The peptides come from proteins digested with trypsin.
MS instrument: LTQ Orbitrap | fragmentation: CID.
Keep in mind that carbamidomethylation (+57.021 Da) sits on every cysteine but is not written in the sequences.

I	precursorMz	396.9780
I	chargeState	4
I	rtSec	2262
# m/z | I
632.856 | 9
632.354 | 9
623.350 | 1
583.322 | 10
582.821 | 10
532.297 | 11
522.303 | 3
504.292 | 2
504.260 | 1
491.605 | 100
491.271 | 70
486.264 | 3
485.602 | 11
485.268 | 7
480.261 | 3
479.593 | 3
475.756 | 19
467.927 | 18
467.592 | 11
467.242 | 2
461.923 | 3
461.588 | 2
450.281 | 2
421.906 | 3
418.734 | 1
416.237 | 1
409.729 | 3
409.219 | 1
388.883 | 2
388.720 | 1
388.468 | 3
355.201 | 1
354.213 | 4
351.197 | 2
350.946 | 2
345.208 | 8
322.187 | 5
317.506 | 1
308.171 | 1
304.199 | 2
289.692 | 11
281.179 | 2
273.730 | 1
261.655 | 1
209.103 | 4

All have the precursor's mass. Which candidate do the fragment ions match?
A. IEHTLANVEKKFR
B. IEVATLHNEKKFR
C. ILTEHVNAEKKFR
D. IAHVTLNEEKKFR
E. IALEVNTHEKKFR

Option D.

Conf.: secure, 99%
Peak annotations:
mz,ion
491.605,y(12)+++ isotope
491.271,y(12)+++
475.756,y(7)++
467.927,y(11)+++ isotope
289.692,y(4)++
467.592,y(11)+++
532.297,y(8)++
583.322,y(9)++ isotope
582.821,y(9)++
632.856,b(11)++ isotope
632.354,b(11)++
345.208,y(5)-H2O++
322.187,b(3)
354.213,y(5)++
209.103,int. AH
421.906,b(11)+++
409.729,y(6)-H2O++
522.303,b(5)
450.281,y(3)
351.197,y(11)++++ isotope
467.242,y(7)-NH3++
388.883,y(9)+++
350.946,y(11)++++
504.292,b(5)-H2O
281.179,y(4)-NH3++
504.260,b(9)++
308.171,int. AHV
317.506,y(7)+++
418.734,y(6)++
409.219,int. AHVT
355.201,y(8)+++
261.655,b(5)++
623.350,b(11)-H2O++